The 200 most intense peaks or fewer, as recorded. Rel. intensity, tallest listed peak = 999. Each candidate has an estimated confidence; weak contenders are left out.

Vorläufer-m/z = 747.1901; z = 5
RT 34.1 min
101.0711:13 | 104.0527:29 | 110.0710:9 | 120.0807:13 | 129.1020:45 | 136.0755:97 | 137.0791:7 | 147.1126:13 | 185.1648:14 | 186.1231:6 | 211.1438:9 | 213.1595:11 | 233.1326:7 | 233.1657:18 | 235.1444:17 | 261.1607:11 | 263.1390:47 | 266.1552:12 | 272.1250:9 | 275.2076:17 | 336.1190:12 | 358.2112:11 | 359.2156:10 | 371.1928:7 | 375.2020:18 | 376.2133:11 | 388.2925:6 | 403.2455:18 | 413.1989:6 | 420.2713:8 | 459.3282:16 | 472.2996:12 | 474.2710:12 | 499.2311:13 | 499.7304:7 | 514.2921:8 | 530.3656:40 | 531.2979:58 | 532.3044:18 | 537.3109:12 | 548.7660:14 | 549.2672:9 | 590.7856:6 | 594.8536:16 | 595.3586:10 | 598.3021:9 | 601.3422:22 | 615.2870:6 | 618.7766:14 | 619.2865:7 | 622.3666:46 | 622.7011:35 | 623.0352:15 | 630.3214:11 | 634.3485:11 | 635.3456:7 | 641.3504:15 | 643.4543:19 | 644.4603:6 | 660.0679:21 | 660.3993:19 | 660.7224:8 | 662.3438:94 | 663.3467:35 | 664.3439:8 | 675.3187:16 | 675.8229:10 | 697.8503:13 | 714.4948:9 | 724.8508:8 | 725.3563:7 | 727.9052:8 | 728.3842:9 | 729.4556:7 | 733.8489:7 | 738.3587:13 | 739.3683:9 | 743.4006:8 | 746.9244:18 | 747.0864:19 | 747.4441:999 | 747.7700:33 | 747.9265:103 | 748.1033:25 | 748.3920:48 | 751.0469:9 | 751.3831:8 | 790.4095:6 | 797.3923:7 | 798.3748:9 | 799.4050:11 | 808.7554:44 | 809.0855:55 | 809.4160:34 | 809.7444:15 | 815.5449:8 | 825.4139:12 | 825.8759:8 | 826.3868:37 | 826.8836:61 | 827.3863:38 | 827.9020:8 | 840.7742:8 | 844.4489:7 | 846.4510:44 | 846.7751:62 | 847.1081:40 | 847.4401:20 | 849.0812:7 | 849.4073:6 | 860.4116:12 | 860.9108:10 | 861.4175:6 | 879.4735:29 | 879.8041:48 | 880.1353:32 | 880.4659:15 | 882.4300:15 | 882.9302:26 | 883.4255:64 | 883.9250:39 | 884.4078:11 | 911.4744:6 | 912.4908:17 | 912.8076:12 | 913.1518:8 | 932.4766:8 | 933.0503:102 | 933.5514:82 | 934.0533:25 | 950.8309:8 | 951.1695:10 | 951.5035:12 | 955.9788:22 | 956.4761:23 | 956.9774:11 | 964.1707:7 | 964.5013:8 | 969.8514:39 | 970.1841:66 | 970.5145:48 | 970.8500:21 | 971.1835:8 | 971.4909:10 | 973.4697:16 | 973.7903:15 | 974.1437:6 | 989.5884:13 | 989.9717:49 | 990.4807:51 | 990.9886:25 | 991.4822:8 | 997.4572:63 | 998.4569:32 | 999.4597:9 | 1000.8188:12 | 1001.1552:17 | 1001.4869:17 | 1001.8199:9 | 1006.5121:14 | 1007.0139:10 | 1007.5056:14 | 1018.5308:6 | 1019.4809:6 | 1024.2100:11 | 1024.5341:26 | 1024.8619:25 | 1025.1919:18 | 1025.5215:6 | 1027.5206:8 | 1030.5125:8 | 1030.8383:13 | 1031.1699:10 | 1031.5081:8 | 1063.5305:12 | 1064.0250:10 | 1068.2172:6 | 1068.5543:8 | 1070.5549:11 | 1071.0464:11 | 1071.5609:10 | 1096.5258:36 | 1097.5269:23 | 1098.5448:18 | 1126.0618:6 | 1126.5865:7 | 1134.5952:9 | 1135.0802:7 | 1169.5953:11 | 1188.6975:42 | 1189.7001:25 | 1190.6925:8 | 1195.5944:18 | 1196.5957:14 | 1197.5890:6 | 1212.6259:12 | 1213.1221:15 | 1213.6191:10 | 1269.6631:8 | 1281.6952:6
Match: RFVQMYGDVVLGVQKTPDEDHEPFETAIAAIKK (prob. 0.99)
Mods: none
Calculated monoisotopic mass: 3730.9029 Da
Mass error: +3.0 ppm
Intensity explained: 36%
Organism: Akkermansia muciniphila
Neutral mass: 3730.914 Da
Order taken from the database: R1-V3, G12-V13, P17-D20, H21-E22, P23-E25
Fragment assignments:
147.1126 → y1
275.2076 → y2
388.2925 → y3
459.3282 → y4
530.3656 → y5
643.4543 → y6
714.4948 → y7
815.5449 → y8
1188.6975 → y11
594.8536 → y11 2+
727.9052 → y13 2+
955.9788 → y17 2+
1006.5121 → y18 2+
1070.5549 → y19 2+
1134.5952 → y20 2+
1212.6259 → y22 2+
808.7554 → y22 3+
846.4510 → y23 3+
879.4735 → y24 3+
912.4908 → y25 3+
950.8309 → y26 3+
969.8514 → y27 3+
1024.2100 → y28 3+
403.2455 → b3
531.2979 → b4
266.1552 → b4 2+
662.3438 → b5
825.4139 → b6
882.4300 → b7
997.4572 → b8
499.2311 → b8 2+
1096.5258 → b9
548.7660 → b9 2+
1195.5944 → b10
598.3021 → b10 2+
911.4744 → b16 2+
129.1020 → y1-H2O
1126.0618 → y20-NH3 2+
634.3485 → a5
185.1648 → internal VL-CO
213.1595 → internal VL
272.1250 → internal GDV
336.1190 → internal YGD
358.2112 → internal QKT
371.1928 → internal GDVV
375.2020 → internal FVQ
101.0711 → Imm-Q
104.0527 → Imm-M
110.0710 → Imm-H
120.0807 → Imm-F
136.0755 → Imm-Y
137.0791 → Imm-Y M+1
499.7304 → b8 2+ M+1
532.3044 → b4 M+1
549.2672 → b9 2+ M+1
595.3586 → y11 2+ M+1
644.4603 → y6 M+1
663.3467 → b5 M+1
664.3439 → b5 M+2
809.0855 → y22 3+ M+1
809.4160 → y22 3+ M+2
809.7444 → y22 3+ M+3
879.8041 → y24 3+ M+1
880.1353 → y24 3+ M+2
880.4659 → y24 3+ M+3
951.1695 → y26 3+ M+1
951.5035 → y26 3+ M+2
956.4761 → y17 2+ M+1
956.9774 → y17 2+ M+2
970.1841 → y27 3+ M+1
970.5145 → y27 3+ M+2
970.8500 → y27 3+ M+3
998.4569 → b8 M+1
999.4597 → b8 M+2
1007.0139 → y18 2+ M+1
1097.5269 → b9 M+1
1189.7001 → y11 M+1
1196.5957 → b10 M+1
1197.5890 → b10 M+2
1213.1221 → y22 2+ M+1
1213.6191 → y22 2+ M+2

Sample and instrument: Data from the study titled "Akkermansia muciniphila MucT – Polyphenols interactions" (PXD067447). The specimen is from Akkermansia muciniphila ATCC BAA-835. Conditions of this sample: strain: MucT (ATCC BAA-835); material: cells; medium: basal medium; treatment: vehicle control; time: 21 h. Cleaved with trypsin. Peptides were fragmented with HCD and the spectra were recorded on Orbitrap Exploris 480.